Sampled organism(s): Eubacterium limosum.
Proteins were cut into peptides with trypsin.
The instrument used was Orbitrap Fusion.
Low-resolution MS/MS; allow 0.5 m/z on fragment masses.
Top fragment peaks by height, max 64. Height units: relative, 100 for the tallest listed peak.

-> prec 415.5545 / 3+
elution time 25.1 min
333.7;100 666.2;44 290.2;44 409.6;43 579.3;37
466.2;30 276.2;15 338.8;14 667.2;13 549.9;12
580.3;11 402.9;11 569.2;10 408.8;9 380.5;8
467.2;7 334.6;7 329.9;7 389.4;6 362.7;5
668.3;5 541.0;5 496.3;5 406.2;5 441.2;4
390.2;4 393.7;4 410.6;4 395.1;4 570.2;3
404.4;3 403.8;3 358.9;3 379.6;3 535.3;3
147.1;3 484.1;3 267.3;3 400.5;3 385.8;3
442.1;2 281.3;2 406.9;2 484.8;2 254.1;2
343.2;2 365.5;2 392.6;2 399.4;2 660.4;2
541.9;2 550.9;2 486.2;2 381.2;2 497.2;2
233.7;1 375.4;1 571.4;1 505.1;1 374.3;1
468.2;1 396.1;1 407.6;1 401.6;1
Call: RPPDLPQYMK (confidence 0.99)
Theoretical neutral mass: 1243.6383 Da
Explained intensity: 72%
Measured neutral mass: 1243.642 Da
Residues the ladder does not order: R1-P2, P3-D4, Y8-M9
Peak identities: 147.1 -> y1 +K, 441.2 -> y3 +YM, 569.2 -> y4 +Q, 666.2 -> y5 +P, 333.7 -> y5²⁺, 496.3 -> y8²⁺ +PDL, 254.1 -> b2 +RP, 466.2 -> b4 +PD, 579.3 -> b5 +L, 290.2 -> b5²⁺, 338.8 -> b6²⁺ +P, 402.9 -> b7²⁺ +Q, 549.9 -> b9²⁺ +YM, 409.6 -> precursor-H2O³⁺, 467.2 -> b4 isotope, 570.2 -> y4 isotope, 580.3 -> b5 isotope, 667.2 -> y5 isotope